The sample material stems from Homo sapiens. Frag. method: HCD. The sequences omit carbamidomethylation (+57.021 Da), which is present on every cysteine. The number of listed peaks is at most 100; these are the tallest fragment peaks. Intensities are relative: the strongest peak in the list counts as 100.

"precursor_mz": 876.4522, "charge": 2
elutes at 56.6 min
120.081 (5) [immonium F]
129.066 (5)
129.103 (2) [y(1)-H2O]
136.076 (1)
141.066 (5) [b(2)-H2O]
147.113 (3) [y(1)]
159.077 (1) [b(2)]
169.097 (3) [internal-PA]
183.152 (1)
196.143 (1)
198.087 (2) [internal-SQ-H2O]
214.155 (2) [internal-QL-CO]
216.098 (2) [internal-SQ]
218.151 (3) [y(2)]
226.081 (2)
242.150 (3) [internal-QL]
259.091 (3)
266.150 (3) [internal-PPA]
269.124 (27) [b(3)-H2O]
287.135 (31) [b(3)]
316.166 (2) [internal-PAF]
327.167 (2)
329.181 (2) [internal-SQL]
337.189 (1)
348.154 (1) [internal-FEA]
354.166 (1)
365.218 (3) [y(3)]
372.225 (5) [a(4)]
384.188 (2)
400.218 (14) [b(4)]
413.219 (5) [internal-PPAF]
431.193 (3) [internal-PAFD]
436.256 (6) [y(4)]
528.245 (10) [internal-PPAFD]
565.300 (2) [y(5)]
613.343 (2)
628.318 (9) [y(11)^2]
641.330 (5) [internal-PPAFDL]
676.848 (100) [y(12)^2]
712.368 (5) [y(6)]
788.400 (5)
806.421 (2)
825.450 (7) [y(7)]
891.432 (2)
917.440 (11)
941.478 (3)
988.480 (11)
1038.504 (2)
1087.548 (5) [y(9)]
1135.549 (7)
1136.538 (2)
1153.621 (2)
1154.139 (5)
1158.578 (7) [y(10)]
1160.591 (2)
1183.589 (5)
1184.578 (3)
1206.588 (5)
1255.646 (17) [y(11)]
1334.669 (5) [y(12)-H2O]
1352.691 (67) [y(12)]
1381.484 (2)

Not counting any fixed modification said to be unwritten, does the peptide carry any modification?
The answer is no.

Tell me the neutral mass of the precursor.
Subtract 1.00728 from the m/z and multiply the result by 2: 1750.890 Da.

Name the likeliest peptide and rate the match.
ASQLPPAFDLFEAFAK
Confidence: 0.99

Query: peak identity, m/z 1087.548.
That's y(9) at m/z 1087.548, in other words the last 9 residues (FDLFEAFAK), charge 1+.

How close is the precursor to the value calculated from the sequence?
Calculated m/z 876.4538 implies an error of -1.8 ppm.

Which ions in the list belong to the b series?
b2, b3 and b4.

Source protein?
Histone-lysine N-methyltransferase SMYD3 (SMYD3, Q9H7B4), residues 162 to 177.